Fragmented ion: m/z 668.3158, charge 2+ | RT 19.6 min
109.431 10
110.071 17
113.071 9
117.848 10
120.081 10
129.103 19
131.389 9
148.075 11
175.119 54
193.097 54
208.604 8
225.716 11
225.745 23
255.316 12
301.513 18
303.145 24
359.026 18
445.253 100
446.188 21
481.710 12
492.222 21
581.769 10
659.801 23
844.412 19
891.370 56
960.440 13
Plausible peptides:
1) YRD[Carbamidomethyl]FHDAAQR, probability 20%
2) [Carbamidomethyl]-YRDFHDAAQR, probability 20%
3) other, probability 60%
Ions assigned for the first candidate:
imm. H	110.071
imm. F	120.081
y1	175.119
b2-NH3	303.145
y4	445.253
b6++	446.188
b7++	481.710
b3	492.222
precursor-NH3++	659.801
y7	844.412
b6	891.370

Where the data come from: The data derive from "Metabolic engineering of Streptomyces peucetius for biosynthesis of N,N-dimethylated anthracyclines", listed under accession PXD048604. The sample was taken from Streptomyces peucetius subsp. caesius. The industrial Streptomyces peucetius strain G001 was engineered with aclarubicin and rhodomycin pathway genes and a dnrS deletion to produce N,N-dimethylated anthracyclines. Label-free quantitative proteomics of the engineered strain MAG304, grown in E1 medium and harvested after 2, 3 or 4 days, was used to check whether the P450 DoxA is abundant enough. The proteins were cleaved with trypsin. Mass spectrometer Q Exactive HF, fragmentation HCD.